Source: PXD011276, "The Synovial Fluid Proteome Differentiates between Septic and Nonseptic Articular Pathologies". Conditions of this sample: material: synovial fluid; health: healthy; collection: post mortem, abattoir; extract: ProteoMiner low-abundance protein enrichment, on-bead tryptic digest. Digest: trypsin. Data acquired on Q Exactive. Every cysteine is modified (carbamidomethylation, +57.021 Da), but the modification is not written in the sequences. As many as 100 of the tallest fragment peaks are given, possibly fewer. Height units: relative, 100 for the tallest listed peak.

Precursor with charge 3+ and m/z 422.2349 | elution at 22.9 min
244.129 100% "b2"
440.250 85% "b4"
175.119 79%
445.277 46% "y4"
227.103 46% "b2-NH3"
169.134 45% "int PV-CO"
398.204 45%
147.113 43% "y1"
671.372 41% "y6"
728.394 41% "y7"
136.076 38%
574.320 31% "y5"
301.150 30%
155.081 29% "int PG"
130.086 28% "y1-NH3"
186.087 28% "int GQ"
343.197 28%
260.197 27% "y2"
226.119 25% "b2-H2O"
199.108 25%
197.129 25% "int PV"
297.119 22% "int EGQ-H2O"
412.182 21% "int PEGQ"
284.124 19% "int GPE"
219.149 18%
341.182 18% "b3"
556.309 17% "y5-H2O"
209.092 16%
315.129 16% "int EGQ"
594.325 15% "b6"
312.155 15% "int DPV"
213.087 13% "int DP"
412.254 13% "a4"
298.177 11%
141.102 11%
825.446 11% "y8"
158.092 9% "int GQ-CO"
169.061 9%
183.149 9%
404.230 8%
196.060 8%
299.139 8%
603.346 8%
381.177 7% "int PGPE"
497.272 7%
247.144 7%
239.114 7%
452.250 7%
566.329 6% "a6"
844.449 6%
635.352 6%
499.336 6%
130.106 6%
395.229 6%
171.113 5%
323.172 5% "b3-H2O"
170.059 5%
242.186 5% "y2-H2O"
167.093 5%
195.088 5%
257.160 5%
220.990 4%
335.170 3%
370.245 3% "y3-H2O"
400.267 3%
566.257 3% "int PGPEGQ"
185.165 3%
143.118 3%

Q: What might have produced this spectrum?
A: KDPVPGPEGQLK, probability 0.99

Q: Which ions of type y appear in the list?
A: y1, y2, y4, y5, y6, y7 and y8.

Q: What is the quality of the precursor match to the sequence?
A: The theoretical value, m/z 422.2347, yields a relative error of +0.4 ppm.